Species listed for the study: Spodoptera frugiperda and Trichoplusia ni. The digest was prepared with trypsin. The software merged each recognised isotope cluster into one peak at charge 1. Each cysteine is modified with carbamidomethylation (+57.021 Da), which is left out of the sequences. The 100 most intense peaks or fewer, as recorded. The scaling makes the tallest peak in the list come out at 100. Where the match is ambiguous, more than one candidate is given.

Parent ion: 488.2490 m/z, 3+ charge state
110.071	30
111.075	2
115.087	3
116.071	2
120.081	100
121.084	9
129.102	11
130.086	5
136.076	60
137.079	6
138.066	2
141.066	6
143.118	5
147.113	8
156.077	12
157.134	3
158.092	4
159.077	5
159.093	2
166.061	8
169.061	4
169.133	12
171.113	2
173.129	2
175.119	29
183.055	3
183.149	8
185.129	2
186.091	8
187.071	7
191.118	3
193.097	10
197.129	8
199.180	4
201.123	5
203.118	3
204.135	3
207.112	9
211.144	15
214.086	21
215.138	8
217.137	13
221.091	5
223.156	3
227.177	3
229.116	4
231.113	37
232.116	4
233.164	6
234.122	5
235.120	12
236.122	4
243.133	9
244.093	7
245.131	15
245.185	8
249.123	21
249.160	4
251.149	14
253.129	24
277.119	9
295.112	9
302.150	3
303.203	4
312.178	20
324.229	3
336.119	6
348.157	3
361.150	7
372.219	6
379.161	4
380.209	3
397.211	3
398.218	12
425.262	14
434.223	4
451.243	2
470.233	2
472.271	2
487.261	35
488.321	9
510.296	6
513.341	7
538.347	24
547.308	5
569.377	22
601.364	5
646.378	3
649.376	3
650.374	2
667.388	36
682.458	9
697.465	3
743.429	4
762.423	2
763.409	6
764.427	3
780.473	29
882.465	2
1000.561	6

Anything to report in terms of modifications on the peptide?
None.

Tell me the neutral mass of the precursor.
A neutral mass of 1461.725 Da follows from (m/z − 1.00728) × 3.

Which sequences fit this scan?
{"EFADGYLELLHR": 0.99}

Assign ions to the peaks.
y1 at 175.119, y2 at 312.178, y3 at 425.262, y4 at 538.347, y5 at 667.388, y6 at 780.473, y7^2 at 472.271, y8 at 1000.561, b2 at 277.119, b3 at 348.157, y1-17 at 158.092, y5-18 at 649.376, a2 at 249.123, internal AD-28 at 159.077, internal AD at 187.071, internal GY-28 at 193.097, internal LL-28 at 199.180, internal LE-28 at 215.138, internal GY at 221.091, internal LH-28 at 223.156, internal LL at 227.177, internal LE at 243.133, internal ADG at 244.093, internal LH at 251.149, internal DGY at 336.119, imm(H) at 110.071, imm(F) at 120.081, imm(Y) at 136.076, imm(H) M+1 at 111.075, imm(F) M+1 at 121.084, imm(Y) M+1 at 137.079, y5-18 M+1 at 650.374

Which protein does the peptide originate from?
DNA/RNA-binding protein KIN17 (LOC118278526, A0A2H1VG81, Spodoptera frugiperda), residues 72 to 83.

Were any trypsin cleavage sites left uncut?
It has none.

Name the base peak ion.
The ion imm(F) gives the peak at m/z 120.081; it corresponds to the immonium ion of phenylalanine.